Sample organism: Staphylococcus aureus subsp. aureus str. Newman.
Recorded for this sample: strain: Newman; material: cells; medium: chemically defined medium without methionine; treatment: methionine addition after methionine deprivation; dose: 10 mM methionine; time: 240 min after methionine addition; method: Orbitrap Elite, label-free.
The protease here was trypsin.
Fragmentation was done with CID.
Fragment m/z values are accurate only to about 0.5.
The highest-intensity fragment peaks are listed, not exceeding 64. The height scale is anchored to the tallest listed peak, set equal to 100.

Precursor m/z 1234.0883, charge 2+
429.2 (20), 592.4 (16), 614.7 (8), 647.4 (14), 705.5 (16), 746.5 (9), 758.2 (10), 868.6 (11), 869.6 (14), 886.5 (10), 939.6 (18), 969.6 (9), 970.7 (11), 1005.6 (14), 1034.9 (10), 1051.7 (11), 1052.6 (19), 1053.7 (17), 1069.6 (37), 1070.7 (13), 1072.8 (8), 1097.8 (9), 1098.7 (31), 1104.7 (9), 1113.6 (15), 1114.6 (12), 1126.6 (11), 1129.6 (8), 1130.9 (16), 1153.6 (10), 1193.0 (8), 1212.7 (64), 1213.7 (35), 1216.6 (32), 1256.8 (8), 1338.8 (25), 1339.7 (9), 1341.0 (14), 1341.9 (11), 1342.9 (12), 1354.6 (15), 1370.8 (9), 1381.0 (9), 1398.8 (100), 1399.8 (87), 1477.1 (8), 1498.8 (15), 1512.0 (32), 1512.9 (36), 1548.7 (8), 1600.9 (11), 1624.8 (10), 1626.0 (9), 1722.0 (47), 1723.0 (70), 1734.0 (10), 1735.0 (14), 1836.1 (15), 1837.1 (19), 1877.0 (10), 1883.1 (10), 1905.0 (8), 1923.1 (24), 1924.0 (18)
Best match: VAC(cam)DVSNPLLGEN(deam)GATYIYGPQK - good
PTMs: carbamidomethylation on C3 and deamidation on N13; Formula: C108H167N27O37S; Calculated mass: 2466.1737 Da; Precursor mass error: -4.7 ppm; Intensity explained: 59%; Backbone bonds with an ion: 13 of 22; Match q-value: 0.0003; From protein: Glycerate kinase (NWMN_2331, A0A0H3KIN2); Location: 194-216
Assigned peaks:
429.2	y4 or b4-NH3
592.4	y5
705.5	y6
746.5	b7
868.6	y7
939.6	b9-NH3
969.6	y8
1051.7	b10-H2O
1052.6	b10-NH3
1069.6	b10
1070.7	b10 M+1
1097.8	y10
1126.6	b11
1212.7	y11
1213.7	y11 M+1
1370.8	b13
1398.8	y13
1399.8	y13 M+1
1498.8	b15
1512.0	y14
1512.9	y14 M+1
1624.8	y15
1626.0	y15 M+1
1722.0	y16
1836.1	y17
1837.1	y17 M+1
1905.0	y18-H2O
1923.1	y18
1924.0	y18 M+1